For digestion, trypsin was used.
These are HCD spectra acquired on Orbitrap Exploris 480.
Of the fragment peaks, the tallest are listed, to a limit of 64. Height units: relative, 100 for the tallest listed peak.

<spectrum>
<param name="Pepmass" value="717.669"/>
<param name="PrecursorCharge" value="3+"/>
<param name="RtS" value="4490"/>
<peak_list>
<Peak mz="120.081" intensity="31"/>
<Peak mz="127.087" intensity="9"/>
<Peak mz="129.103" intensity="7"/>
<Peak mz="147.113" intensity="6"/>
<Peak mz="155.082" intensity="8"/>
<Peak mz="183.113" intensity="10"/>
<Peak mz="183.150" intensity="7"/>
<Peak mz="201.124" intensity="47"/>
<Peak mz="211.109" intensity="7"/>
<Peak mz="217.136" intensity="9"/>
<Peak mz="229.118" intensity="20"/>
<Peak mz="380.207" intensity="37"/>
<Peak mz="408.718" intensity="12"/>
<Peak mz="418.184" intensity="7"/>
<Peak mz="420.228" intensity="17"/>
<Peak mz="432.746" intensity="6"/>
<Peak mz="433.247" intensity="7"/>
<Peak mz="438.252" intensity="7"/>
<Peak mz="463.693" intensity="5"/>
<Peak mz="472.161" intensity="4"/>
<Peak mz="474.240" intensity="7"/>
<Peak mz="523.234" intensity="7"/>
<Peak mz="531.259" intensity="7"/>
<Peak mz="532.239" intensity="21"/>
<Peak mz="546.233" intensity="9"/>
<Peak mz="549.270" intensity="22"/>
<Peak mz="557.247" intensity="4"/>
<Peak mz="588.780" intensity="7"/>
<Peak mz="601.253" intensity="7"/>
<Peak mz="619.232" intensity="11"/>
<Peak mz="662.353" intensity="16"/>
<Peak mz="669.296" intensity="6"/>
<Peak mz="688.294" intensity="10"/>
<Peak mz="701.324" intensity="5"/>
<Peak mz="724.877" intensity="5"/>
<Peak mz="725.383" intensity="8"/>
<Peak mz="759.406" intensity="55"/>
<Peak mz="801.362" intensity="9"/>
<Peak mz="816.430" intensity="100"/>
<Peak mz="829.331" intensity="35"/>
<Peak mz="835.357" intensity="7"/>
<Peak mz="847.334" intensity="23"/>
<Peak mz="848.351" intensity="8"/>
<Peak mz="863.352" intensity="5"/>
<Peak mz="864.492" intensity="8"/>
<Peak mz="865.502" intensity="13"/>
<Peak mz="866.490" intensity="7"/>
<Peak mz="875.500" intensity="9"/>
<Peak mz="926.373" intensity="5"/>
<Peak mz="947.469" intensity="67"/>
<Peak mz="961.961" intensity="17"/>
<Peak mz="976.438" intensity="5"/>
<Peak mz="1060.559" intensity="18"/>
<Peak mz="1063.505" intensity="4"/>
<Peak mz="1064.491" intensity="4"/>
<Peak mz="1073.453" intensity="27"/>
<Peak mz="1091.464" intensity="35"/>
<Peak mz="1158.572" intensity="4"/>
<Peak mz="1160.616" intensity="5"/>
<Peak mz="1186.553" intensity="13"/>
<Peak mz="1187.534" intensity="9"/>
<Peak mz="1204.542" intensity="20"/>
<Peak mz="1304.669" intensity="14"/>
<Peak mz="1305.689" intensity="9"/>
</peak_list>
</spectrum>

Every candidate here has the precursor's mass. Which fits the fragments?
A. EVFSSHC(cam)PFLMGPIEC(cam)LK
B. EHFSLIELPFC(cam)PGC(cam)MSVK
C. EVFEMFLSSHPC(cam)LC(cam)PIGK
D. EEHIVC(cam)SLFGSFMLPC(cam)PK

A.

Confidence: high, 99%
What each peak is: 120.081 immonium F; 127.087 internal-GP-CO; 129.103 y1-H2O; 147.113 y1; 155.082 internal-GP; 201.124 a2; 211.109 b2-H2O; 229.118 b2; 380.207 y6++; 408.718 y7++; 420.228 y3; 463.693 b8-H2O++; 472.161 internal-SSHC(cam); 474.240 y8++; 531.259 y4-H2O; 532.239 b5-H2O; 546.233 b9++; 549.270 y4; 662.353 y5; 669.296 b6-H2O; 759.406 y6; 816.430 y7; 829.331 b7-H2O; 847.334 b7; 926.373 b8-H2O; 947.469 y8; 961.961 y16++; 1060.559 y9; 1073.453 b9-H2O; 1091.464 b9; 1204.542 b10; 1304.669 y11